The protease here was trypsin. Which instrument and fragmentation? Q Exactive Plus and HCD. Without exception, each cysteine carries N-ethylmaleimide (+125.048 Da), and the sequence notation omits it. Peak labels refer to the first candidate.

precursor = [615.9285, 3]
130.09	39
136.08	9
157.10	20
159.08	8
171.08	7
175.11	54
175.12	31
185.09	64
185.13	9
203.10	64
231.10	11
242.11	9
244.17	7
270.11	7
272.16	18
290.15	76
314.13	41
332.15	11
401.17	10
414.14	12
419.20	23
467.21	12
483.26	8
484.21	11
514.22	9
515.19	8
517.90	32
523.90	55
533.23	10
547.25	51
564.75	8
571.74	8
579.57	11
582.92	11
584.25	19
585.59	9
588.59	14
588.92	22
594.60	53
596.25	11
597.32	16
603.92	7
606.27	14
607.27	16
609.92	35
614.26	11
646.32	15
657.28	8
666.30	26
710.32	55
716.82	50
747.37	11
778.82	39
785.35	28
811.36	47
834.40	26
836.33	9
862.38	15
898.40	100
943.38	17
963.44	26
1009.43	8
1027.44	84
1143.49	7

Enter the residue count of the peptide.
It has 15 residues.

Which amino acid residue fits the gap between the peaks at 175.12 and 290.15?
The residue matching the gap of 115.03 is aspartate (D), residue mass 115.03.

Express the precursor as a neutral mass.
Multiplying (m/z − 1.00728) by 3 gives a neutral mass of 1844.764 Da.

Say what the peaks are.
- 175.12: y1 +R
- 290.15: y2 +D
- 533.23: y4 +QD
- 467.21: y7²⁺ +RED
- 666.30: y11²⁺
- 716.82: y12²⁺ +T
- 785.35: y13²⁺ +H
- 523.90: y13³⁺
- 414.14: b3 +M[Oxidation]EH
- 515.19: b4 +T
- 614.26: b5 +V
- 657.28: b11²⁺
- 778.82: b13²⁺ +QD
- 836.33: b14²⁺ +D
- 596.25: b5-H2O
- 594.60: prec-CH4SO³⁺
- 609.92: prec-H2O³⁺

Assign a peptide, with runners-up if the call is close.
M[Oxidation]EHTVPSDREDQDDR
P(correct): 99%